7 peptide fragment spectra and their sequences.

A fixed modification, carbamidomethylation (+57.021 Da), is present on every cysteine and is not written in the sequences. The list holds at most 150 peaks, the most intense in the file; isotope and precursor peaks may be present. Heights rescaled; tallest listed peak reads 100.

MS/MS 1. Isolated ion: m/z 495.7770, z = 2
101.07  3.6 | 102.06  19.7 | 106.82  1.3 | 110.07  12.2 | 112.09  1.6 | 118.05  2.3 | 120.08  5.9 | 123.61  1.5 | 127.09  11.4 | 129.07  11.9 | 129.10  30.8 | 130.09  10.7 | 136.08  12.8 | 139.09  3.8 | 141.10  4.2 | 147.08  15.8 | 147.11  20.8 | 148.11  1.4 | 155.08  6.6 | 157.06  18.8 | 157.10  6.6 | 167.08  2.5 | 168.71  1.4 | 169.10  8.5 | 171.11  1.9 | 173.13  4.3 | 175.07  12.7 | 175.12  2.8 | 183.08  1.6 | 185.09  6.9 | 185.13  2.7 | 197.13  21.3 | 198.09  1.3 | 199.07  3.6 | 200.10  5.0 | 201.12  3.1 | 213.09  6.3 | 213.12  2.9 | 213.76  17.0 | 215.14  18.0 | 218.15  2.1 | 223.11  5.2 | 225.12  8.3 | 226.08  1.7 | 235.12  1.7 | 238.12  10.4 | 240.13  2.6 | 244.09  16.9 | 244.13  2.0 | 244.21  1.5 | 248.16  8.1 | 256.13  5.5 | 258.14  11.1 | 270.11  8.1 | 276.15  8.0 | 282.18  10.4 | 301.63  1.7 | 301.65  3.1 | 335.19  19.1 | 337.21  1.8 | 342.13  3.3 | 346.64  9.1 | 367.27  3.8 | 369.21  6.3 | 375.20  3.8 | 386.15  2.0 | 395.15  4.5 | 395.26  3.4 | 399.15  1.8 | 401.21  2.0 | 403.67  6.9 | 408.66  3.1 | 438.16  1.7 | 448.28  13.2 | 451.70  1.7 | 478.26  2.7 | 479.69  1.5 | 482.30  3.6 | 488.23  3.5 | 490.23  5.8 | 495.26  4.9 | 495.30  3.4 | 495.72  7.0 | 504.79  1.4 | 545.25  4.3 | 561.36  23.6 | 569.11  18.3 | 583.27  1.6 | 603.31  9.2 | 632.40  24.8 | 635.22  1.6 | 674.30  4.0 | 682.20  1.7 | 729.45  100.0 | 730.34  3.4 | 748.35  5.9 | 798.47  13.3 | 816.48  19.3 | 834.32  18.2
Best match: SSSPALISTK, secure
Monoisotopic mass: 989.5393 Da | Taxon: Xenopus laevis
Fragment assignments: 129.10 (y1-H2O); 130.09 (y1-NH3); 141.10 (int. PA-CO); 147.08 (a2); 147.11 (y1); 157.06 (b2-H2O); 157.10 (int. SP-CO); 167.08 (int. SP-H2O); 169.10 (int. PA); 173.13 (int. IS-CO); 175.07 (b2); 185.09 (int. SP); 185.13 (int. AL); 201.12 (int. IS); 238.12 (int. SPA-H2O); 244.09 (b3-H2O); 248.16 (y2); 256.13 (int. SPA); 282.18 (int. PAL); 335.19 (y3); 369.21 (int. SPAL); 395.26 (int. PALI); 448.28 (y4); 482.30 (int. PALIS); 561.36 (y5); 632.40 (y6); 729.45 (y7); 798.47 (y8-H2O); 816.48 (y8)

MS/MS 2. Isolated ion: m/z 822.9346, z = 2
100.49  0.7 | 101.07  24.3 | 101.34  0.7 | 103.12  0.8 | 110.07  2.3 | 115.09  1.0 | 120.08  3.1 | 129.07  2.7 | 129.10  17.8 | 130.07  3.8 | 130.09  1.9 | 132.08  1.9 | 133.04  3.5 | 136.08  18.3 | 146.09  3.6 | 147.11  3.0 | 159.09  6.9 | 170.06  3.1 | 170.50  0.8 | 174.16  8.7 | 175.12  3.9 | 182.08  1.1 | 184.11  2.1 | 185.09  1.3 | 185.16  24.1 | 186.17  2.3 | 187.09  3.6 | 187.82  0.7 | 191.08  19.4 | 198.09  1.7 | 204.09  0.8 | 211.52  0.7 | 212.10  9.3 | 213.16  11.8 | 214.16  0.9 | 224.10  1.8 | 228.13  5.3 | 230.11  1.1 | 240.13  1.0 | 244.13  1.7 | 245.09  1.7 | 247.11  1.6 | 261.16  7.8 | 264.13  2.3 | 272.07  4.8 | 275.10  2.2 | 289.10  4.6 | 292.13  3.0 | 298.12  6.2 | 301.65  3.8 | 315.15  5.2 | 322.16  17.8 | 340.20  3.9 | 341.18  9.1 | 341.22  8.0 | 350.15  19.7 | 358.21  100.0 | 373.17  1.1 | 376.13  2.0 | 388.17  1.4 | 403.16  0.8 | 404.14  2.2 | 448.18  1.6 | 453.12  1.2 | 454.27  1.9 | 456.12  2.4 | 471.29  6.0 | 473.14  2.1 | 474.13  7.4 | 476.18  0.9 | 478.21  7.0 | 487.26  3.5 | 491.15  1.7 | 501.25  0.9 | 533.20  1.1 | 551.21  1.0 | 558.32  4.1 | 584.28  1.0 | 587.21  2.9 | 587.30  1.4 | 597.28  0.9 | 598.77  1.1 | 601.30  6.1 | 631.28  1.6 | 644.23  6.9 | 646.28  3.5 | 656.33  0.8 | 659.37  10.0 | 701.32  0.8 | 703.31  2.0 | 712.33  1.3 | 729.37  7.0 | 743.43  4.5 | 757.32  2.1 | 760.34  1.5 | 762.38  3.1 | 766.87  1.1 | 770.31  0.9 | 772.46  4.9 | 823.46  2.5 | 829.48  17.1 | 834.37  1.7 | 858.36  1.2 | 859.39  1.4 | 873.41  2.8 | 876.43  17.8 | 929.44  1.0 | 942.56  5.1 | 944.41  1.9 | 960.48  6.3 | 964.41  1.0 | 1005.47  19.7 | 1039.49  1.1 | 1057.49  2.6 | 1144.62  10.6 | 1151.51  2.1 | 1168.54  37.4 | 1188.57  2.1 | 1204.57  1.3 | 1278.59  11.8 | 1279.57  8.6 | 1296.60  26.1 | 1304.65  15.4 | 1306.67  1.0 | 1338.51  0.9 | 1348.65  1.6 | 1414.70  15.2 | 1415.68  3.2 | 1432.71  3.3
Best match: IVQCSDLGLTSIPNK, secure
Monoisotopic mass: 1643.8553 Da
Fragment assignments: 101.07 (Imm-Q); 129.10 (y1-H2O); 130.09 (y1-NH3); 133.04 (Imm-C(cam)); 147.11 (y1); 185.16 (a2); 186.17 (a2 13C); 213.16 (b2); 214.16 (b2 13C); 244.13 (y2-NH3); 261.16 (y2); 340.20 (y3-H2O); 341.18 (y3-NH3); 341.22 (b3); 358.21 (y3); 373.17 (int. SDLG); 376.13 (int. QCS); 388.17 (int. VQC); 454.27 (y4-NH3); 471.29 (y4); 476.18 (int. CSDL); 491.15 (int. QCSD); 501.25 (b4); 558.32 (y5); 659.37 (y6); 703.31 (b6); 772.46 (y7); 829.48 (y8); 873.41 (b8); 942.56 (y9); 1144.62 (y11); 1304.65 (y12); 1414.70 (y13-H2O); 1415.68 (y13-NH3); 1432.71 (y13)

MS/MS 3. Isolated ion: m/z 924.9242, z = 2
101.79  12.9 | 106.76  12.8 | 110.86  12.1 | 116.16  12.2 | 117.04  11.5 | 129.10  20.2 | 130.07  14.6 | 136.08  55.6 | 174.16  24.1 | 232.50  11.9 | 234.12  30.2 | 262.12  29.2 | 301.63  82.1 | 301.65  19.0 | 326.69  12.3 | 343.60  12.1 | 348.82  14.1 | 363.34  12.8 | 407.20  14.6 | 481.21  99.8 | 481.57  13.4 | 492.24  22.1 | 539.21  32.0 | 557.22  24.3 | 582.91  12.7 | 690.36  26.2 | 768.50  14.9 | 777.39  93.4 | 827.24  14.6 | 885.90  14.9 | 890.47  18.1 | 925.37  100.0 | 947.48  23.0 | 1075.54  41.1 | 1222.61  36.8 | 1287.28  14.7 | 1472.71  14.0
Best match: NFDSYFQDLLNTSER, probable
Monoisotopic mass: 1847.8326 Da
Fragment assignments: 136.08 (Imm-Y); 234.12 (a2); 262.12 (b2); 492.24 (y4); 947.48 (y8); 1075.54 (y9); 1222.61 (y10); 1472.71 (y12)

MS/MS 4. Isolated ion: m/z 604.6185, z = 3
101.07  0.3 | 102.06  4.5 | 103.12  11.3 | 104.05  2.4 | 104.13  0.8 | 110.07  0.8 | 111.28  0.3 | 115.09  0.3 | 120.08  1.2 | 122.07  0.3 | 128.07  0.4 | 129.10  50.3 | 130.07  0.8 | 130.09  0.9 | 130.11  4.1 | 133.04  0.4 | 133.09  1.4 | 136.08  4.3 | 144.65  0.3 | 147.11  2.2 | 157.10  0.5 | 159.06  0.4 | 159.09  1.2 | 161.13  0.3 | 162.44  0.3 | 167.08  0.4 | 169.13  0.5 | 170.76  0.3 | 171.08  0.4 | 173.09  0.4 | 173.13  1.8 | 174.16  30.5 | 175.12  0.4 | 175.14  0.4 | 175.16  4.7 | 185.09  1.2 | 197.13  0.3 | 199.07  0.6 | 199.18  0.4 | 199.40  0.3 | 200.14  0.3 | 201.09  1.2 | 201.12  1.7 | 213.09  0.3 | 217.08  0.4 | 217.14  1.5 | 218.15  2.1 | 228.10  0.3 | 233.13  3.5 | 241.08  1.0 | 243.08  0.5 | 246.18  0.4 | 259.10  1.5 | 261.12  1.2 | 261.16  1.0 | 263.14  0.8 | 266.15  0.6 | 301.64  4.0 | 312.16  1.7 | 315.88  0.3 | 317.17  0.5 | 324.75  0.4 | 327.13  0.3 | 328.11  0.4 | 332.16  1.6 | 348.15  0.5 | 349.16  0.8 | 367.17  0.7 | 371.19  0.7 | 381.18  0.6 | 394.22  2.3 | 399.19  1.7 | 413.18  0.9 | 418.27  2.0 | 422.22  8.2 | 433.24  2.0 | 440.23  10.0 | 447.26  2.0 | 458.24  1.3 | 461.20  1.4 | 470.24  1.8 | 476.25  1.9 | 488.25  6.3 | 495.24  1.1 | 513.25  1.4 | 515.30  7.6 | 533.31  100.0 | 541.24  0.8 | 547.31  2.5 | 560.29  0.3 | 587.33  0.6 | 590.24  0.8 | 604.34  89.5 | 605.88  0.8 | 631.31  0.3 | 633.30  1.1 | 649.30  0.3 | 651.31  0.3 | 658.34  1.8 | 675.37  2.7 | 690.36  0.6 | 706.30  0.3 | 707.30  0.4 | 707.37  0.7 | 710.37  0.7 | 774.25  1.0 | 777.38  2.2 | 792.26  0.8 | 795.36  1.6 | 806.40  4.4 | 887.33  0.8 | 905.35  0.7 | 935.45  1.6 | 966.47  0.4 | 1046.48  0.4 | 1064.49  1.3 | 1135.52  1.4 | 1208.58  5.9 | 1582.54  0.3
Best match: ESLSPYAEEMQESLAK, probable
Monoisotopic mass: 1810.8295 Da
Fragment assignments: 101.07 (Imm-Q); 102.06 (a1); 104.05 (Imm-M); 129.10 (y1-H2O); 130.09 (y1-NH3); 130.11 (y1-H2O 13C); 136.08 (Imm-Y); 147.11 (y1); 199.07 (b2-H2O); 200.14 (y2-H2O); 201.12 (y2-NH3); 217.08 (b2); 218.15 (y2); 312.16 (b3-H2O); 399.19 (b4-H2O); 418.27 (y4); 547.31 (y5); 658.34 (y6-NH3); 675.37 (y6); 806.40 (y7); 935.45 (y8); 1046.48 (y9-H2O); 1064.49 (y9); 1135.52 (y10)

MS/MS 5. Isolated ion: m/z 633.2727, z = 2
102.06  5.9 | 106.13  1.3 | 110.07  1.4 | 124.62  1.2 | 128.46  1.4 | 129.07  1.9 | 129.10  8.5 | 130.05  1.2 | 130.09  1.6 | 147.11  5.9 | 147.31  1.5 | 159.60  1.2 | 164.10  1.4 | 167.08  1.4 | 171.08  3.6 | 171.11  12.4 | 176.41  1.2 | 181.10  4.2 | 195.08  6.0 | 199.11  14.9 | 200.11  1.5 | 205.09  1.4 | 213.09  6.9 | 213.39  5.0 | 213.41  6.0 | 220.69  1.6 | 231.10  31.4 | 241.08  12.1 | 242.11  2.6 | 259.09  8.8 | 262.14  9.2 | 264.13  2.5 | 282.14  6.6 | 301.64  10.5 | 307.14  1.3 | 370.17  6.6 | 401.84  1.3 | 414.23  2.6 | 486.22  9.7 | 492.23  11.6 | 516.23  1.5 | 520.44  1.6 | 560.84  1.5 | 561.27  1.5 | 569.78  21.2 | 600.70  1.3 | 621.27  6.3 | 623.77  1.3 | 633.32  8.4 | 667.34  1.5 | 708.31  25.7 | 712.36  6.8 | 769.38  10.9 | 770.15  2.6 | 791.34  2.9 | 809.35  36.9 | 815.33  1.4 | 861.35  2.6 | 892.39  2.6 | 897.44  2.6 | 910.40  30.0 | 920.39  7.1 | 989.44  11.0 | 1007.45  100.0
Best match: EEPTTSETEDK, secure
Monoisotopic mass: 1264.5307 Da | Taxon: Xenopus laevis
Fragment assignments: 102.06 (a1); 129.10 (y1-H2O); 130.09 (y1-NH3); 147.11 (y1); 171.11 (int. PT-CO); 181.10 (int. PT-H2O); 199.11 (int. PT); 200.11 (int. PT 13C); 231.10 (a2); 241.08 (b2-H2O); 259.09 (b2); 262.14 (y2); 492.23 (y4); 516.23 (int. PTTSE); 621.27 (y5); 708.31 (y6); 791.34 (y7-H2O); 809.35 (y7); 892.39 (y8-H2O); 910.40 (y8); 989.44 (y9-H2O); 1007.45 (y9)

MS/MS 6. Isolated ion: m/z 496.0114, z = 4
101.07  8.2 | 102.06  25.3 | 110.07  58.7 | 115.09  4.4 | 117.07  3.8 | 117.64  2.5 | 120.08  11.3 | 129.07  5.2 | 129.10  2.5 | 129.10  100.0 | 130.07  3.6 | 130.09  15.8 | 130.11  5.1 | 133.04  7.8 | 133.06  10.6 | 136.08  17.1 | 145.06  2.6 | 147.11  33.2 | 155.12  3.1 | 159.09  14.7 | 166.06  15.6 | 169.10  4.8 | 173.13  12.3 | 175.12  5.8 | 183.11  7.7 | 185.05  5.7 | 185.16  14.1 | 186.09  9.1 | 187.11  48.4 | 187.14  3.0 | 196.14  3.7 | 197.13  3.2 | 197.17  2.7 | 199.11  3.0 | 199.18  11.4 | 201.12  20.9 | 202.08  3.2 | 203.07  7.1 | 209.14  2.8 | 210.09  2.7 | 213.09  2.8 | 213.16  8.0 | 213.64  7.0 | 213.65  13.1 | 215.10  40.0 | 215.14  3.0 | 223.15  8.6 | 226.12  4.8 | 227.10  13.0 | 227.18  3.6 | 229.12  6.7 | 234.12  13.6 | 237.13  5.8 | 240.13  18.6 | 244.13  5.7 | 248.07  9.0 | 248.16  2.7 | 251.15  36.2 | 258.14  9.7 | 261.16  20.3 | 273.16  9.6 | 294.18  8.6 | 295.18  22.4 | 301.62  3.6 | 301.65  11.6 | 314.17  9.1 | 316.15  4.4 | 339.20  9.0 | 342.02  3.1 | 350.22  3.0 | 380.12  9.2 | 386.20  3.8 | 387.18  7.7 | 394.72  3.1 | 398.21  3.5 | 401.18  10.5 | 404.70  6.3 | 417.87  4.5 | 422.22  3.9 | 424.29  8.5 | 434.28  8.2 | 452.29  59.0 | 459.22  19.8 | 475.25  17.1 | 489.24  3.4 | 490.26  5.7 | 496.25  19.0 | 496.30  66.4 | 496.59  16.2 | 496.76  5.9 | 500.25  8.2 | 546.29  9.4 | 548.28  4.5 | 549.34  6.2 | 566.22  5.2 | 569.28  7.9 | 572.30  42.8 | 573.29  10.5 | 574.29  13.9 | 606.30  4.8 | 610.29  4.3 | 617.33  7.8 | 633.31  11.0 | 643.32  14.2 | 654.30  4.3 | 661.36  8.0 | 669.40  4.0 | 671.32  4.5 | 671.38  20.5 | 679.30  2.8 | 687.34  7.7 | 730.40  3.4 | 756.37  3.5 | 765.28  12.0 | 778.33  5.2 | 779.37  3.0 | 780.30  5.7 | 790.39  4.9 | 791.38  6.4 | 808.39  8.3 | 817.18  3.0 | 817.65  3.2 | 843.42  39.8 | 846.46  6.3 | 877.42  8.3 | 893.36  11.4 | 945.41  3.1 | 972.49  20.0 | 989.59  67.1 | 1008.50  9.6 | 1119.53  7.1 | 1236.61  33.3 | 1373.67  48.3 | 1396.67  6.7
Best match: EVKIPEGQEKPEAAAQEK, probable
Monoisotopic mass: 1980.0164 Da
Fragment assignments: 101.07 (Imm-Q); 102.06 (a1); 129.10 (y1-H2O); 130.09 (y1-NH3); 130.11 (y1-H2O 13C); 147.11 (y1); 201.12 (a2); 229.12 (b2); 258.14 (y2-H2O); 339.20 (b3-H2O); 386.20 (y3-H2O); 387.18 (y3-NH3); 422.22 (y8^2); 452.29 (b4-H2O); 475.25 (y4); 546.29 (y5); 549.34 (b5-H2O); 606.30 (y11-NH3^2); 617.33 (y6); 643.32 (y12^2); 756.37 (y14^2); 843.42 (y8); 1396.67 (y13-H2O)

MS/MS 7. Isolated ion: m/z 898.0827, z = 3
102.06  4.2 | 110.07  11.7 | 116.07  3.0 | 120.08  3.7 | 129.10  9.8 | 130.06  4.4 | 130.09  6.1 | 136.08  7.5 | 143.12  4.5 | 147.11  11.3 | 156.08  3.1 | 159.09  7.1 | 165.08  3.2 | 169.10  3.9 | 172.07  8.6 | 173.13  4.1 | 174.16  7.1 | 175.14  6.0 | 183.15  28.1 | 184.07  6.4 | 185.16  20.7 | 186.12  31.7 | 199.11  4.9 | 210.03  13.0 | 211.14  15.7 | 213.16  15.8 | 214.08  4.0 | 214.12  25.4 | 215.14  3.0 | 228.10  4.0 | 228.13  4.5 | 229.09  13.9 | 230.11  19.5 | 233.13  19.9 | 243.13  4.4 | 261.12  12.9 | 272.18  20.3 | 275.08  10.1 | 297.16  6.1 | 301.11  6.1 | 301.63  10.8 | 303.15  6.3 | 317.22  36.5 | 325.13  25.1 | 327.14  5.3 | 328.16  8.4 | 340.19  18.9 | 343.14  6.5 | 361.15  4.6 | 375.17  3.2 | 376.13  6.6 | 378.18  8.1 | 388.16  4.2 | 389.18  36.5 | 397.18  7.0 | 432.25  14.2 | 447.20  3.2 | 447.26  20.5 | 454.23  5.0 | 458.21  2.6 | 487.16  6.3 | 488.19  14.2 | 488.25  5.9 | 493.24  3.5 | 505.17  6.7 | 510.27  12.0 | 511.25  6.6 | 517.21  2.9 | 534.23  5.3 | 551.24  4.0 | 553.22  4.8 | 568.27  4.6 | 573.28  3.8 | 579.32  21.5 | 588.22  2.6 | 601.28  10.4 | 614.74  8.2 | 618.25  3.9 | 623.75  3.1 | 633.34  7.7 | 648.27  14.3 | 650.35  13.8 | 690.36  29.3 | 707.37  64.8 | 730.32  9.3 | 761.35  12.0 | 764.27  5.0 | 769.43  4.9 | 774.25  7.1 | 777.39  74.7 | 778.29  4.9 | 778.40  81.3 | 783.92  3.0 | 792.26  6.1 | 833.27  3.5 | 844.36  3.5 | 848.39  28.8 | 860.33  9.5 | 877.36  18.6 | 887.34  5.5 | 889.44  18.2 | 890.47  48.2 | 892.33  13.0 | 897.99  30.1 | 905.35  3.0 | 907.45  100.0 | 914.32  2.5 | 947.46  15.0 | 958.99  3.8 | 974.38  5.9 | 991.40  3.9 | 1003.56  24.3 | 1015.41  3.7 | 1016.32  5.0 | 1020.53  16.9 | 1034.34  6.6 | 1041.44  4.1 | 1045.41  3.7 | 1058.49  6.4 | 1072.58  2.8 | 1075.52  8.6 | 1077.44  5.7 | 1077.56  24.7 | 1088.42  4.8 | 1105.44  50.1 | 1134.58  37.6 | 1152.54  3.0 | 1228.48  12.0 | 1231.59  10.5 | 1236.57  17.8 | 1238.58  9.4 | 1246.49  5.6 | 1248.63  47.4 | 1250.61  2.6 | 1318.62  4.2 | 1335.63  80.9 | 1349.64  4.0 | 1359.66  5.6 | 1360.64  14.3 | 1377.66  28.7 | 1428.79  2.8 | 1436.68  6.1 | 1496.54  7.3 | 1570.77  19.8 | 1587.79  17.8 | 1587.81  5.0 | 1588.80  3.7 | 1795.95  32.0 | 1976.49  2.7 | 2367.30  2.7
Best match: NVNCIEM[+15.9949]GGNPLENGGIEAGAFDGLK, secure
Monoisotopic mass: 2691.2269 Da
Fragment assignments: 102.06 (Imm-E); 120.08 (Imm-F); 129.10 (y1-H2O); 130.09 (y1-NH3); 147.11 (y1); 172.07 (int. GN); 183.15 (int. PL-CO); 186.12 (a2); 211.14 (int. PL); 214.12 (b2); 215.14 (int. IE-CO); 228.13 (int. GGI); 229.09 (int. GGN); 243.13 (int. IE); 275.08 (int. NC); 301.11 (int. ENG); 317.22 (y3); 328.16 (b3); 340.19 (int. PLE); 376.13 (int. M[+15.9949]GGN); 388.16 (int. NCI); 432.25 (y4); 454.23 (y9^2); 488.19 (b4); 511.25 (int. PLENG); 517.21 (int. NCIE); 568.27 (int. PLENGG); 573.28 (a5); 579.32 (y5); 601.28 (b5); 650.35 (y6); 707.37 (y7); 730.32 (b6); 778.40 (y8); 860.33 (b7-NH3); 877.36 (b7); 889.44 (y9-H2O); 907.45 (y9); 974.38 (b9-NH3); 991.40 (b9); 1020.53 (y10); 1041.44 (b10-CH4SO); 1077.44 (a10); 1077.56 (y11); 1088.42 (b10-NH3); 1105.44 (b10); 1134.58 (y12); 1231.59 (y13-NH3); 1248.63 (y13); 1359.66 (y14-H2O); 1360.64 (y14-NH3); 1377.66 (y14); 1570.77 (y16-NH3); 1587.81 (y16); 1588.80 (y16 13C)

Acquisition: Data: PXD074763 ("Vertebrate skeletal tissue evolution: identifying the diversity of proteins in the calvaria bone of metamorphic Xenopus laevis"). The specimen is from Xenopus laevis. The study characterises the protein composition of calvaria (frontoparietal) bone from metamorphic Xenopus laevis tadpoles, to compare variation between sister proteins produced by gene duplication. Bone matrix proteins were extracted sequentially with guanidine (E1) and then EDTA (E2) and analysed by shotgun proteomics. Stage NF60 calvaria cleaned with collagenase/trypsin and dried, chondroitinase-treated, then extracted sequentially with 4 M guanidine (E1) and 0.5 M EDTA (E2). SP3 cleanup and trypsin digestion, reversed-phase nanoLC on UltiMate 3000 with Q Exactive HF-X, HCD. Protein cleavage by trypsin. The peptides were measured on Q Exactive HF-X. Processing: isotope clusters collapsed and converted to charge 1; other peaks left as measured.